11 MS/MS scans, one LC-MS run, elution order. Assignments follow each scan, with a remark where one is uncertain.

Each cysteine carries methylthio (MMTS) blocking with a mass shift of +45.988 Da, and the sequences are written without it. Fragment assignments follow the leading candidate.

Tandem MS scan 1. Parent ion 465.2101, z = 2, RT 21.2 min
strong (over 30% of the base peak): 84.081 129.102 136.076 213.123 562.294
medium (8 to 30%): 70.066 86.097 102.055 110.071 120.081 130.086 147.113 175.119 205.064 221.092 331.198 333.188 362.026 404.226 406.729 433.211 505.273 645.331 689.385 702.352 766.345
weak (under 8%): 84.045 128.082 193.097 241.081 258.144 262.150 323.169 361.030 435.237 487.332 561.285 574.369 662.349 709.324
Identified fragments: {"y1": 175.119, "y2": 262.150, "y3": 333.188, "y4": 404.226, "y5": 505.273, "y6": 562.294, "y7": 709.324, "y8": 766.345, "b2": 221.092, "y7-CH4SO": 645.331, "y8-CH4SO": 702.352, "a2": 193.097, "precursor-CH4SO++": 433.211, "GM(+15.99) internal": 205.064, "Y immonium": 136.076}
Peptide: YGM(+15.99)GTAASR, probability 0.99

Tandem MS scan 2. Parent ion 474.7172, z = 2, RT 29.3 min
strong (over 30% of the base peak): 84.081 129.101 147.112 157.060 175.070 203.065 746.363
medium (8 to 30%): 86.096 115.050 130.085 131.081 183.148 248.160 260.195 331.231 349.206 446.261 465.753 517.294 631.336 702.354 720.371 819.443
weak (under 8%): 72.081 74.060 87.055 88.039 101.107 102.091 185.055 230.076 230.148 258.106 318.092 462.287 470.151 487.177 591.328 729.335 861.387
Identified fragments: {"y1": 147.112, "y2": 260.195, "y3": 331.231, "y4": 446.261, "y5": 517.294, "y6": 631.336, "y7": 746.363, "y8": 861.387, "b2": 203.065, "b3": 318.092, "y1-H2O": 129.101, "y1-NH3": 130.085, "y7-NH3": 729.335, "b2-H2O": 185.055, "a2": 175.070, "ADA internal": 258.106, "K-NH3 immonium": 84.081, "L/I immonium": 86.096, "N immonium": 87.055, "D immonium": 88.039, "K immonium": 101.107}
Peptide: SDDNADALK, probability 0.99
Looks chimeric with: KVEELTTK [z=2] - y2 248.160, y3 349.206, y4 462.287, y5 591.328, y6 720.371, y7 819.443

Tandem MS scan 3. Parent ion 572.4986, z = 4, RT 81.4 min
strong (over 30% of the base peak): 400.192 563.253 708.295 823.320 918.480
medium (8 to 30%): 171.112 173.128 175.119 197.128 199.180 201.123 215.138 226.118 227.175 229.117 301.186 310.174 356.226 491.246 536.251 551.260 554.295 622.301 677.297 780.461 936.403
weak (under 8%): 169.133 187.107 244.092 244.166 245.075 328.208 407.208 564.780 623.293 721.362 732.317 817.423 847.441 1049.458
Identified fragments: {"y2": 310.174, "y4": 554.295, "y8": 1049.458, "b4": 400.192, "b5": 563.253, "b6": 677.297, "GAD internal": 244.092, "QPFY internal": 536.251}
Peptide: RGADYNADDLM(+15.99)HDDQPFYK, probability 0.90

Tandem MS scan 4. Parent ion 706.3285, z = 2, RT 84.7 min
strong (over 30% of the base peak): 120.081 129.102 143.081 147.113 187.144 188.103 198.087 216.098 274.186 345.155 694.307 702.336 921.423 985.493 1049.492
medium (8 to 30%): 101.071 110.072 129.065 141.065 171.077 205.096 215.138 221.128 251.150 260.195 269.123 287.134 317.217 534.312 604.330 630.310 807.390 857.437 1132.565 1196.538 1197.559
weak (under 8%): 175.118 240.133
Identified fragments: {"y1": 147.113, "y2": 260.195, "y3": 317.217, "y6": 694.307, "y7": 807.390, "y8": 921.423, "y10": 1049.492, "b2": 216.098, "y1-H2O": 129.102, "y6-CH4SO": 630.310, "y8-CH4SO": 857.437, "y10-CH4SO": 985.493, "y11-CH4SO": 1132.565, "b2-H2O": 198.087, "b3-H2O": 345.155, "a2": 188.103, "GA-CO internal": 101.071, "GA internal": 129.065, "FG internal": 205.096, "F immonium": 120.081}
Peptide: NTFGANIDM(+15.99)DGIK, probability 0.99

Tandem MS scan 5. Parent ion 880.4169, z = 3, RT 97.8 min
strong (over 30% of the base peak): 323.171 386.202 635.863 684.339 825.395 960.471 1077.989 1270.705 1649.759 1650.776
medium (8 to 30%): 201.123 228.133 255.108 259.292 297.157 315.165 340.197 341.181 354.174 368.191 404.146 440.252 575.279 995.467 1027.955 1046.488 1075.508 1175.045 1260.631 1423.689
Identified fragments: {"y6": 684.339, "y9": 1075.508, "y11": 1260.631, "y12": 1423.689, "y14++": 825.395, "y19++": 1077.989, "b3": 228.133, "b4": 315.165, "b5": 386.202, "b4-H2O": 297.157, "b5-H2O": 368.191, "IS internal": 201.123, "PEYGK internal": 575.279}
Peptide: GGISAVTGM(+15.99)AEPEYGKDYIHSVADR, probability 0.90

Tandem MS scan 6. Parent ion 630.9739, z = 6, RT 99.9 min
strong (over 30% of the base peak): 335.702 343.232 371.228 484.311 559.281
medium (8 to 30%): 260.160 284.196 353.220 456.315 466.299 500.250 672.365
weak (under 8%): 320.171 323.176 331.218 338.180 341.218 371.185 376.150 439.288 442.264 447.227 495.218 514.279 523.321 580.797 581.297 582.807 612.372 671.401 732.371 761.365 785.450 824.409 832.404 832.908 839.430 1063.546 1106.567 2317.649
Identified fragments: {"y2": 331.218, "y5++": 335.702, "y8++": 514.279, "y9++": 582.807, "b3": 338.180, "b6": 732.371, "b14++": 761.365, "b3-H2O": 320.171}
Peptide: SLHKEHLTEGGNM(+15.99)AFHNHLNDFAHIEDPLERR, probability 0.60

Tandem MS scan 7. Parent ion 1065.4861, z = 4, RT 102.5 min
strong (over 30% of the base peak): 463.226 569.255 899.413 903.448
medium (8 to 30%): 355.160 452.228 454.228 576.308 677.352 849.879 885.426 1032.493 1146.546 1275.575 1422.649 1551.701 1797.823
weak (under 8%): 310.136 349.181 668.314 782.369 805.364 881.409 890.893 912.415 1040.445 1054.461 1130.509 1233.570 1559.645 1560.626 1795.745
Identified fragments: {"y3": 349.181, "y4": 463.226, "y5": 576.308, "y6": 677.352, "y8": 903.448, "y8++": 452.228, "y9": 1032.493, "y10": 1146.546, "y11": 1275.575, "y12": 1422.649, "y13": 1551.701, "b15++": 849.879, "b16": 1797.823, "b16++": 899.413, "b14-H2O++": 805.364, "b16-NH3++": 890.893, "PQE internal": 355.160, "VPQE internal": 454.228, "PQEVD internal": 569.255}
Peptide: SNDETKELHQQESTAVPQEVDVNEEFENEPETINSSR, probability 0.90

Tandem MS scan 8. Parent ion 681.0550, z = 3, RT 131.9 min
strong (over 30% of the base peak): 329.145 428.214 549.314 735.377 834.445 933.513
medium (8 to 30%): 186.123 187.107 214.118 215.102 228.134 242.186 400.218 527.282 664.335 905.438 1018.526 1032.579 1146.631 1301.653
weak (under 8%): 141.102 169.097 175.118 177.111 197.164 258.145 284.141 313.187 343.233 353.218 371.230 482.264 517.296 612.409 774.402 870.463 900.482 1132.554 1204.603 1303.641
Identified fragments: {"y4": 517.296, "y6": 774.402, "y7": 905.438, "y8": 1018.526, "y9": 1204.603, "y10": 1301.653, "y15++": 900.482, "b2": 242.186, "b6": 612.409, "y2-H2O": 258.145}
Peptide: KLIGSIKPWLMEQLQEK, probability 0.90

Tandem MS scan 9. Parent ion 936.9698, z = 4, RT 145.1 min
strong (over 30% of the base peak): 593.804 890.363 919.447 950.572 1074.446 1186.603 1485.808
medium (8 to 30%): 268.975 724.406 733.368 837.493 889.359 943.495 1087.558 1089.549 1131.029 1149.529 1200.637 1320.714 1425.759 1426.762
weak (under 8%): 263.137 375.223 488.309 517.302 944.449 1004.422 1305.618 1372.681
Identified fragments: {"y6": 733.368, "y7": 919.447, "y9": 1089.549, "y10": 1186.603, "y10++": 593.804, "b7": 724.406, "b8": 837.493, "b9": 950.572, "b14": 1485.808, "b13-H2O": 1320.714}
Peptide: AQRPGTLIITEGTFPSPQSGGYDNAPGIWSEEQIK, probability 0.90

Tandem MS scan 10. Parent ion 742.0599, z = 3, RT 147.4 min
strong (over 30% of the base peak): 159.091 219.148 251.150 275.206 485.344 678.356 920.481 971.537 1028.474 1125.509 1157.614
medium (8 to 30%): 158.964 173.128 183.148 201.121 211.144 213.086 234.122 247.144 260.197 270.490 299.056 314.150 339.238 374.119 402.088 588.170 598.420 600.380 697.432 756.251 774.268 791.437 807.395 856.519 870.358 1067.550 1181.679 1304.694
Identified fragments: {"y2": 275.206, "y4": 485.344, "y5": 598.420, "y7": 856.519, "y8": 971.537, "y9": 1157.614, "y10": 1304.694, "b2": 251.150, "b6": 678.356, "b7": 791.437, "b8": 920.481, "b9": 1067.550, "IP-CO internal": 183.148, "IP internal": 211.144, "PIK internal": 339.238, "DEE internal": 374.119, "W immonium": 159.091}
Peptide: LHGLQELEFWDEEIPIKK, probability 0.99

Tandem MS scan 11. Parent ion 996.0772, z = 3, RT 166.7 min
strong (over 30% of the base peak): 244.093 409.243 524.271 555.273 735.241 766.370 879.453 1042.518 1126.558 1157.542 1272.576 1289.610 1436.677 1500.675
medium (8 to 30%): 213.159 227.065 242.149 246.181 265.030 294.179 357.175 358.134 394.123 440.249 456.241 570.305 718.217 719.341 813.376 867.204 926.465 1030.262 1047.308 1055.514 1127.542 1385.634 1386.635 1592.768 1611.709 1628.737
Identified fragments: {"y2": 246.181, "y3": 409.243, "y4": 524.271, "y6": 766.370, "y7": 879.453, "y8": 1042.518, "y9": 1157.542, "y10": 1272.576, "y12": 1500.675, "y13": 1628.737, "b2": 265.030, "b7": 735.241, "b9": 1047.308, "y13-NH3": 1611.709, "b7-NH3": 718.217, "b8-NH3": 867.204, "b9-NH3": 1030.262, "LQ internal": 242.149, "QD internal": 244.093, "LQD internal": 357.175, "NQD internal": 358.134, "DDY internal": 394.123, "PTLQ internal": 440.249, "PTLQD internal": 555.273}
Peptide: DCEGGNLCYPTLQDIDDYLNQDYVK, probability 0.99

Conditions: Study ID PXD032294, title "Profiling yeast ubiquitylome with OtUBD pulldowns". Sampled organism(s): Saccharomyces cerevisiae. Conditions of this sample: material: whole cell lysate, affinity pulldown eluate; medium: YPD; time: mid-exponential phase. Digest: trypsin. Acquisition instrument: Q Exactive.